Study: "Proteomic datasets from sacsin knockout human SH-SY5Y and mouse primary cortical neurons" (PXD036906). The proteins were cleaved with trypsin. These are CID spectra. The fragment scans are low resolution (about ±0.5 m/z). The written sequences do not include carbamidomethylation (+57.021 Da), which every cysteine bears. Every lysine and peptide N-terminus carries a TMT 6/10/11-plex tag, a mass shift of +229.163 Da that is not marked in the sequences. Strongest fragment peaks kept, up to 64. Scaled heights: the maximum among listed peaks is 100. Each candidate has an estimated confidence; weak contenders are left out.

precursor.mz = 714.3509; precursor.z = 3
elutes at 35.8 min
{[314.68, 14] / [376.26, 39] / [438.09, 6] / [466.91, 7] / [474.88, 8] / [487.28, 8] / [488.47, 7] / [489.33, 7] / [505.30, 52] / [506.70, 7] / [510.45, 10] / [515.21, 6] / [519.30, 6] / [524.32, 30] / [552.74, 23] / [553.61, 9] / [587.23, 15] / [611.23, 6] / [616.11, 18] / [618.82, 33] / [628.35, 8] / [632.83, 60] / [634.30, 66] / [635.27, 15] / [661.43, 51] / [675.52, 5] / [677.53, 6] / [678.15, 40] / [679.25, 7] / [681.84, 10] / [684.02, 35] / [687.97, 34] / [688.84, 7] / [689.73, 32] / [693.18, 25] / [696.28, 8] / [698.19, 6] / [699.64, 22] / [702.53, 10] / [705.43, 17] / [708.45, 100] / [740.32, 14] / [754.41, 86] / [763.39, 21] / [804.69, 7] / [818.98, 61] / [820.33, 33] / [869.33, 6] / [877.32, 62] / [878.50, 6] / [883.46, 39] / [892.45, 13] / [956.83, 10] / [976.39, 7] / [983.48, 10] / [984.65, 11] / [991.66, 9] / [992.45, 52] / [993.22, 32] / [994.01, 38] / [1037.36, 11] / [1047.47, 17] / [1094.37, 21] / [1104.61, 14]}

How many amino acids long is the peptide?
It contains 15 residues.

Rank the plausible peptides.
RLESCTAGCGGEEEK
Reliability: 99%

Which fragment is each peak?
b3++ 314.68
y1 376.26
b5++ 438.09
y2-H2O 487.28
y2 505.30
b7-H2O++ 515.21
y7++ 519.30
b7++ 524.32
b8++ 552.74
b3-NH3 611.23
b3 628.35
b9++ 632.83
y3 634.30
y3 isotope 635.27
b10++ 661.43
b11++ 689.73
prec-H2O+++ 708.45
b12++ 754.41
y4 763.39
b13++ 818.98
y5 820.33
y14-H2O++ 869.33
y6 877.32
b14++ 883.46
b6 976.39
y7 1037.36
b7 1047.47
y8 1094.37
b8 1104.61